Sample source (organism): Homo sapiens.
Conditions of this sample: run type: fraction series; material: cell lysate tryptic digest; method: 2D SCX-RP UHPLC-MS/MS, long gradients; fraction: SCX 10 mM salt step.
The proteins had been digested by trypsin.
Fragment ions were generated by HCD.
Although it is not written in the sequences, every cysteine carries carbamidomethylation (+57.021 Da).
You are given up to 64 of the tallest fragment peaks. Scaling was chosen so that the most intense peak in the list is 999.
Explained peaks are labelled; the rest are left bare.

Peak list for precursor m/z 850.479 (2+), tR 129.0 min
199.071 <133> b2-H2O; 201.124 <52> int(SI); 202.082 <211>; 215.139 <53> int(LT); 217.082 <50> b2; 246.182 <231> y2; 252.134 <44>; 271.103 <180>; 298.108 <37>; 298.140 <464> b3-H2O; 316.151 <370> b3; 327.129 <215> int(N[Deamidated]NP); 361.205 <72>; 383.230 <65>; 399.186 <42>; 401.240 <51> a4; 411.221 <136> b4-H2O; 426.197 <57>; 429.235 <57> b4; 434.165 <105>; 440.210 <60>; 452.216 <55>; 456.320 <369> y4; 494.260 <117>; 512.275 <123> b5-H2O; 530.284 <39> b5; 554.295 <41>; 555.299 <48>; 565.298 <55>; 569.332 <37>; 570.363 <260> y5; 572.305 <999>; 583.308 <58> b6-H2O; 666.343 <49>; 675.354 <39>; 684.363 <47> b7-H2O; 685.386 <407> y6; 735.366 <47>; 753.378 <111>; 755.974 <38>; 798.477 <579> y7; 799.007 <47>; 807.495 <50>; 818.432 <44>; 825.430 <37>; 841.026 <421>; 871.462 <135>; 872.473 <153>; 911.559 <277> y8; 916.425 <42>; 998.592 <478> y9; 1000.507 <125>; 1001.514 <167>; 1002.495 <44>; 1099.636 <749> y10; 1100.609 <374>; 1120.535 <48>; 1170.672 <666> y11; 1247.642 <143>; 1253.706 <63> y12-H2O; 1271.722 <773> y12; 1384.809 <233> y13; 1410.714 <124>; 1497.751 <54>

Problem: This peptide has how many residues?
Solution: 16 amino acid residues.

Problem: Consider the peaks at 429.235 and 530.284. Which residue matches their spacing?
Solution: Between the peaks lies a gap of 101.049, matching threonine (T), for which the residue mass is 101.048.

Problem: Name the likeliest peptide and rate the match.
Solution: ESVLTATSILN[Deamidated]NPIVK
P(correct): 0.98

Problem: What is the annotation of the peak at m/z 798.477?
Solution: The signal at m/z 798.477 corresponds to y7, namely the last 7 residues (LNNPIVK), charge 1+.

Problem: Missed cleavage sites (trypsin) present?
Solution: No missed cleavages.

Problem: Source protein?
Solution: DBIRD complex subunit ZNF326 (ZNF326, Q5BKZ1), residues 444 to 459.

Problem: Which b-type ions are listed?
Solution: b2, b3, b4 and b5.